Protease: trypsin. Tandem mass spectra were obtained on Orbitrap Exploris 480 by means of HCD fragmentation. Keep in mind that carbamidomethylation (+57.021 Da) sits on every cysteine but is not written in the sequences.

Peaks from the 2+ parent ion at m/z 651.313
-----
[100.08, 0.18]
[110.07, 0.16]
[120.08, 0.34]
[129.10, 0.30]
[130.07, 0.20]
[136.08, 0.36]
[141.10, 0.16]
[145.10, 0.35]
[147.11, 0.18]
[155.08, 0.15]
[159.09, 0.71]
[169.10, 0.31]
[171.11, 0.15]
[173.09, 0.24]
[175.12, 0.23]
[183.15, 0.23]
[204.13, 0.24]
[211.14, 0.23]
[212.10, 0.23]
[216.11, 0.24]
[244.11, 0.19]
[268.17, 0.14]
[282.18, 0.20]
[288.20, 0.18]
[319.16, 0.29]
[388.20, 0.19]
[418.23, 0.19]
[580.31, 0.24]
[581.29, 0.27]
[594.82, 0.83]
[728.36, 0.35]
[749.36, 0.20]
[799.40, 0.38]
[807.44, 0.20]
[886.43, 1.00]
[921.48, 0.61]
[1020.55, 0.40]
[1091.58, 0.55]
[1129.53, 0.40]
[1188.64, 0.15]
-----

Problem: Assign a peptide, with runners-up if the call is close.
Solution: ATGWSAFYVDGK - 99%

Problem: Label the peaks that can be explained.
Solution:
120.08,F immonium
129.10,y_1-H2O
136.08,Y immonium
145.10,a_2
147.11,y_1
155.08,b_2-H2O
159.09,W immonium
173.09,b_2
204.13,y_2
212.10,b_3-H2O
216.11,GW-CO internal
244.11,GW internal
319.16,y_3
418.23,y_4
581.29,y_5
728.36,y_6
799.40,y_7
886.43,y_8
1129.53,y_10
Likely also present: LPAVNNIYELR (2+, m/z 651.36): y_1 175.12, b_2 211.14, b_3 282.18, y_2 288.20, y_4 580.31, y_6 807.44, y_7 921.48, y_8 1020.55, y_9 1091.58, y_10 1188.64